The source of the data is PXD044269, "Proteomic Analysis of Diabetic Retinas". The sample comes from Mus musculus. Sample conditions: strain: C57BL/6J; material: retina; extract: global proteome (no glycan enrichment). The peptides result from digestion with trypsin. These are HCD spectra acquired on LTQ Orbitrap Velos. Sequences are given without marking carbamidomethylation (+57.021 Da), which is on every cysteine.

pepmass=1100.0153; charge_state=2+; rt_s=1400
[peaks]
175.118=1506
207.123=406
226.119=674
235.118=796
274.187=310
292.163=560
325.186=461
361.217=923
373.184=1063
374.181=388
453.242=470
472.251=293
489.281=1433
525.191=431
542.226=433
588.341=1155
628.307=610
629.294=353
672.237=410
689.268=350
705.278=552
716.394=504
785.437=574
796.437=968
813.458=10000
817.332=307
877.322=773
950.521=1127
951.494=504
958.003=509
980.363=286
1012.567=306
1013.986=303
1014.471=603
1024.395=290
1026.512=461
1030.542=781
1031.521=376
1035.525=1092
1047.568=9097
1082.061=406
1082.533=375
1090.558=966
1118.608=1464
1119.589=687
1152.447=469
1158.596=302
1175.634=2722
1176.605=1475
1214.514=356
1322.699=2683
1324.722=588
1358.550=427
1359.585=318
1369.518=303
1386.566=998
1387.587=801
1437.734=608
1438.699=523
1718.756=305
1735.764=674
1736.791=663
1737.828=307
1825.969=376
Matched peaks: 175.118 -> y1 | 274.187 -> y2 | 361.217 -> y3 | 489.281 -> y4 | 588.341 -> y5 | 716.394 -> y6 | 813.458 -> y7 | 950.521 -> y8 | 1047.568 -> y9 | 1118.608 -> y10 | 1175.634 -> y11 | 1322.699 -> y12 | 1437.734 -> y13 | 1013.986 -> y18(2+) | 877.322 -> b8 | 1024.395 -> b9 | 1152.447 -> b11 | 1386.566 -> b13 | 472.251 -> y4-NH3 | 796.437 -> y7-NH3 | 1030.542 -> y9-NH3 | 1158.596 -> y11-NH3 | 1718.756 -> y16-NH3 | 1369.518 -> b13-NH3 | 207.123 -> internal PH-CO | 226.119 -> internal KD[Dehydrated] | 235.118 -> internal PH | 292.163 -> internal YK | 325.186 -> internal PQV | 373.184 -> internal FGAP | 453.242 -> internal PQVQ
First choice: GDYKD[Dehydrated]NSDFGAPHPQVQSVR
Confidence: low, 45%
Other candidates: GDYKDNS[Dehydrated]DFGAPHPQVQSVR (very low, 15%); GD[Dehydrated]YKDNSDFGAPHPQVQSVR (very low, 15%)
The doubt is over which residue is modified.
Measured neutral mass: 2198.016 Da